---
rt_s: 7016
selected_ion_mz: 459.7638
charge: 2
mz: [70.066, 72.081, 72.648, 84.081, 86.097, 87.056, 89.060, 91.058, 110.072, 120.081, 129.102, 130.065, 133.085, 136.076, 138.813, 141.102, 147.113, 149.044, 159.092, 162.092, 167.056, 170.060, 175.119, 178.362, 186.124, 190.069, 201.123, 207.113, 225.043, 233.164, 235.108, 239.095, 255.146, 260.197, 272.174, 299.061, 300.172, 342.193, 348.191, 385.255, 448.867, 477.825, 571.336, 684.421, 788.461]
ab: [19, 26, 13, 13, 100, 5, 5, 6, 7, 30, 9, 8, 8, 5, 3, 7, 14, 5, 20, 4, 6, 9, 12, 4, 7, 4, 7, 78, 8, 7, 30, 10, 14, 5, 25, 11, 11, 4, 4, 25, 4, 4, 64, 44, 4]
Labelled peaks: {"y1": 175.12, "y2": 272.17, "y3": 385.26, "y4": 571.34, "y5": 684.42, "b2": 235.11, "b3": 348.19, "y2-NH3": 255.15, "a2": 207.11, "int. IW": 300.17, "P immonium": 70.07, "L/I immonium": 86.10, "F immonium": 120.08, "W immonium": 159.09}
Peptide call: SFIWLPR - confident, 98%
Monoisotopic mass: 917.5123 Da; Matched intensity: 67%; Bonds covered: 5 of 6; Termini: one end was not made by the enzyme

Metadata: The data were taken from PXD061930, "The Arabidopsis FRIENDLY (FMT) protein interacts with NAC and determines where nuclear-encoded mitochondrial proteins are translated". In terms of species, the sample is from Arabidopsis thaliana. The study asks which proteins are near the Arabidopsis FRIENDLY (FMT) protein during translation, using TurboID proximity labelling. Seedlings expressing Turbo-FMT or the Turbo-YFP control were labelled with biotin, with or without prior cycloheximide to block translation. Biotinylated proteins were purified and identified by LC-MS/MS. Recorded for this sample: material: seedlings; time: 8 days growth, 6 h biotin labelling; medium: liquid medium; extract: streptavidin-purified biotinylated proteins, on-bead trypsin digest. The protease here was trypsin. Measured on Q Exactive Plus.